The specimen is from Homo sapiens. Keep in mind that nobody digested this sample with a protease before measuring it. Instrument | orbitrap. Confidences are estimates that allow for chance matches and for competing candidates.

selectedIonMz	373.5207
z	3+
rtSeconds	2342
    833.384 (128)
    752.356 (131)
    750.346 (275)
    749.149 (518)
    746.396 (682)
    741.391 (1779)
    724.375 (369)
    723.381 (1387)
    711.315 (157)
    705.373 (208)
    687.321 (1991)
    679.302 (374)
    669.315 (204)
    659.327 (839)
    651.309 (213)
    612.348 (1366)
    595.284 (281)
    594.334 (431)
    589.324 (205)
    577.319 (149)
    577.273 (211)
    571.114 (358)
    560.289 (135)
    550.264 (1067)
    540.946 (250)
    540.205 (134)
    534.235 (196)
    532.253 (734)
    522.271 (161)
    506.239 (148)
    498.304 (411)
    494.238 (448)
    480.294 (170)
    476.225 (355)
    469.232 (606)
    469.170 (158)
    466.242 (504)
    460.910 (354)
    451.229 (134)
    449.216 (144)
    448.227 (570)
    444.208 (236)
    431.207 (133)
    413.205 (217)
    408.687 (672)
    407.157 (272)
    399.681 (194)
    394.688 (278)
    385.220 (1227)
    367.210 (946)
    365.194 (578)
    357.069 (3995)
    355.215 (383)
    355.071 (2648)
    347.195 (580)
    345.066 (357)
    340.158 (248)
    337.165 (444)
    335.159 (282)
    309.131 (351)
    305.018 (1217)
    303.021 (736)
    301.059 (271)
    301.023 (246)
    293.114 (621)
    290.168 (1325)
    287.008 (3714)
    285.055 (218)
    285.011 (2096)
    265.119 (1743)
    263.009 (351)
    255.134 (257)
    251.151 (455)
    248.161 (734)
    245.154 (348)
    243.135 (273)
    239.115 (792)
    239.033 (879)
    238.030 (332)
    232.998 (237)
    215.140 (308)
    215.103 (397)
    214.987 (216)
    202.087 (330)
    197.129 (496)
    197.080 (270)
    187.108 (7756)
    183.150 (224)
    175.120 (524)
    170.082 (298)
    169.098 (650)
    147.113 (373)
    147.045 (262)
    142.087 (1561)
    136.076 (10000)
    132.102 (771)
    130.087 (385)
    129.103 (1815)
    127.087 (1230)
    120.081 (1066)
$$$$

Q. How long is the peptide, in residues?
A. 9 residues long.

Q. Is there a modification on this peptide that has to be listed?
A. None.

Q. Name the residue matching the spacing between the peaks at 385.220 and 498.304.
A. Gap: 113.084 | Match: leucine or isoleucine (L/I) | Residue mass: 113.084

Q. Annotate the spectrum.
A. 147.113 is y1, 248.161 is y2, 385.220 is y3, 498.304 is y4, 612.348 is y5, 741.391 is y6, 215.103 is b2, 129.103 is y1-H2O, 130.087 is y1-NH3, 367.210 is y3-H2O, 480.294 is y4-H2O, 594.334 is y5-H2O, 723.381 is y6-H2O, 187.108 is a2, 365.194 is internal-NLH, 407.157 is internal-YEN, 466.242 is internal-NLHT, 494.238 is internal-ENLH, 136.076 is imm(Y)

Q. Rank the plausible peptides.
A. {"DVYENLHTK": "confident"}

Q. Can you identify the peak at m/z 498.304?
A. At m/z 498.304: y4, corresponding to the last 4 residues (LHTK), charge 1+.

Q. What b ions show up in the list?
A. b2.

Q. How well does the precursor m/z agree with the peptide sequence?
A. We calculate m/z 373.5207, so the error is -0.1 ppm.